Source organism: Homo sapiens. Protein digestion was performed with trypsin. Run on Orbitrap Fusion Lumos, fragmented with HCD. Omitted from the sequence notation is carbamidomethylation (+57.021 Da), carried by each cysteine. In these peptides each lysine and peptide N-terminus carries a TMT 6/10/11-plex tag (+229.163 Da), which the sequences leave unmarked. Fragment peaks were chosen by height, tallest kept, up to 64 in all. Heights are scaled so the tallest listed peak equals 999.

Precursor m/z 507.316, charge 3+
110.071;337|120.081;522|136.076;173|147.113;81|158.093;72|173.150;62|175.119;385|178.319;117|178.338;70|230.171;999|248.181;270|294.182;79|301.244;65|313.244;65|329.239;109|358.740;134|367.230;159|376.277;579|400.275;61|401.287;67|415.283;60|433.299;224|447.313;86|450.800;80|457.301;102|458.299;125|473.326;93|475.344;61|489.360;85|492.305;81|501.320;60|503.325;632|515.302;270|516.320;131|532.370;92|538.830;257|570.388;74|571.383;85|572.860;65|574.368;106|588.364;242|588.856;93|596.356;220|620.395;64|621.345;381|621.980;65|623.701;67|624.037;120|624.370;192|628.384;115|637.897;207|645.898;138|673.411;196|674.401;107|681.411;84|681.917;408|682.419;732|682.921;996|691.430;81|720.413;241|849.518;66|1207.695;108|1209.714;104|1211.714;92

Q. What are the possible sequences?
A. VADGFKVVAR 0.99

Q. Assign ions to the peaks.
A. 230.171 is tag ion, 503.325 is y7++, 120.081 is F immonium, 175.119 is y1, 515.302 is b3, 538.830 is b6++, 588.364 is b7++, 596.356 is y9++, 637.897 is b8++, 673.411 is b9++, 329.239 is b1, 158.093 is y1-NH3, 301.244 is a1, 400.275 is b2

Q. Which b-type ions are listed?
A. b1, b2, b3, b6, b7, b8 and b9.